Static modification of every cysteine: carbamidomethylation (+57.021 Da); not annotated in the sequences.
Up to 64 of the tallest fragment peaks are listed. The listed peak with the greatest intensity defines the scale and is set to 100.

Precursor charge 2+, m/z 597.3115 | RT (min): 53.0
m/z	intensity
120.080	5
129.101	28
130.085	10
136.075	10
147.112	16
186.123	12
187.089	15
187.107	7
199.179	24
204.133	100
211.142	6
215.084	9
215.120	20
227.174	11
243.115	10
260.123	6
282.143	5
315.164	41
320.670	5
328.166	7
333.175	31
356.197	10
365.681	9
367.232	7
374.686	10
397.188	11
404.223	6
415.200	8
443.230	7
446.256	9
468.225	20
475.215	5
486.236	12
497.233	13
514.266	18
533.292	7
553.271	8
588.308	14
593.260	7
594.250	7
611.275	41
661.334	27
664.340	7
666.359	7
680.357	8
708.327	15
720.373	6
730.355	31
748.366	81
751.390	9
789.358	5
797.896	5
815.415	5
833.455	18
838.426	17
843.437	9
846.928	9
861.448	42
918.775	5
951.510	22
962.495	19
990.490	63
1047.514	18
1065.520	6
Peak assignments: none
Top candidate: no confident match
Observed mass: 1192.608 Da

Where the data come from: Enzyme used for proteolysis: trypsin. Which instrument and fragmentation? Orbitrap Fusion Lumos and HCD.